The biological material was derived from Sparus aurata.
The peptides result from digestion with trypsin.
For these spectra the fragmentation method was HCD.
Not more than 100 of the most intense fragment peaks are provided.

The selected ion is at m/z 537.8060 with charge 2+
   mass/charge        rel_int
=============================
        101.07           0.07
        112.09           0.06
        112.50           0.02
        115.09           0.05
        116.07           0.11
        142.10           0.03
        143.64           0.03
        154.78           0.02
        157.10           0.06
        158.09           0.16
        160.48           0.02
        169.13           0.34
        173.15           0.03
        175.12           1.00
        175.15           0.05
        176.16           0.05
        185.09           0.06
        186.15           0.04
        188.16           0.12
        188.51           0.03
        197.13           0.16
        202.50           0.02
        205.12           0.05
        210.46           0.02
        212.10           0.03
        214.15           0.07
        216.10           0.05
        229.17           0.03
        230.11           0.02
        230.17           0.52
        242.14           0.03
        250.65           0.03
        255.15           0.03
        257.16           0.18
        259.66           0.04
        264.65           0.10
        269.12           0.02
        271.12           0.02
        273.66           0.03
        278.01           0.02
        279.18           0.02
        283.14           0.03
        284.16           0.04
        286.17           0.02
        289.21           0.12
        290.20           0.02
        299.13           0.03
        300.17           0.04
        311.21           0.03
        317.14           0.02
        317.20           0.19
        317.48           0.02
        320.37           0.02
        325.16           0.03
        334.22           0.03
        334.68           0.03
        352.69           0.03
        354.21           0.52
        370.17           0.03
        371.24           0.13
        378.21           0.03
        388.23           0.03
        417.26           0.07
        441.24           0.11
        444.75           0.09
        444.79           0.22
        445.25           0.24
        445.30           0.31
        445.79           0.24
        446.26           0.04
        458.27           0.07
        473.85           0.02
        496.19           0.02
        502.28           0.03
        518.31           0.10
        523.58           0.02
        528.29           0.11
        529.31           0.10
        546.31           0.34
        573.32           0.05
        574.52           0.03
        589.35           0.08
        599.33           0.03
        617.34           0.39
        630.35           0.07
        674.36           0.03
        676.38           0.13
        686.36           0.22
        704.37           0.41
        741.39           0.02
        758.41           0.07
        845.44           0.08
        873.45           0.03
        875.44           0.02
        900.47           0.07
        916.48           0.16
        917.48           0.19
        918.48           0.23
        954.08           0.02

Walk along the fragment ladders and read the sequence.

Precursor record: m/z 537.8060 | charge 2+ | neutral mass 1073.597 Da.

The y series is read from the C-terminus and starts from water plus a proton (19.018):
y1 175.12: +156.10 = R
y3 371.24: +196.12 = maybe P + V; order not shown
y4 458.27: +87.03 = S
y5 529.31: +71.04 = A
y6 630.35: +101.04 = T
y7 758.41: +128.06 = Q
Subtracting the last y ion from MH+: 316.19 = S with the terminal +229.16

The b series is read from the N-terminus and starts from a proton (1.007):
b1 317.20: +316.19 = S with the terminal +229.16
b3 546.31: +229.11 = maybe Q + T; order not shown
b4 617.34: +71.03 = A
b5 704.37: +87.03 = S
Between the last b ion and the whole peptide (MH+ - H2O): 352.22 = unidentified residues

Result: (+229.16)-SQTAS<gap 196.12>R, incomplete where a mass is shown.

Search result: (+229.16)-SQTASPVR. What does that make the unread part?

The gap of 196.12 is PV, calculated 196.121.
Whole peptide: calculated 1073.603 Da, measured 1073.597.

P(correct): 99%
Assigned peaks: 175.12 -> y1 | 354.21 -> y3-NH3 | 230.17 -> cleaved tag | 704.37 -> b5 | 617.34 -> b4 | 169.13 -> internal-PV-CO | 546.31 -> b3 | 686.36 -> b5-H2O | 317.20 -> b1 | 257.16 -> y2-NH3 | 197.13 -> internal-PV | 158.09 -> y1-NH3 | 371.24 -> y3 | 676.38 -> a5 | 289.21 -> a1 | 528.29 -> b3-H2O | 441.24 -> y4-NH3 | 529.31 -> y5 | 518.31 -> a3 | 589.35 -> a4 | 417.26 -> a2 | 630.35 -> y6 | 458.27 -> y4 | 101.07 -> Q immonium | 758.41 -> y7 | 112.09 -> R-NH3 immonium | 157.10 -> internal-SP-CO | 185.09 -> internal-SP | 284.16 -> internal-SPV | 599.33 -> b4-H2O | 212.10 -> internal-QT-H2O | 741.39 -> y7-NH3 | 290.20 -> a1+i | 230.11 -> internal-QT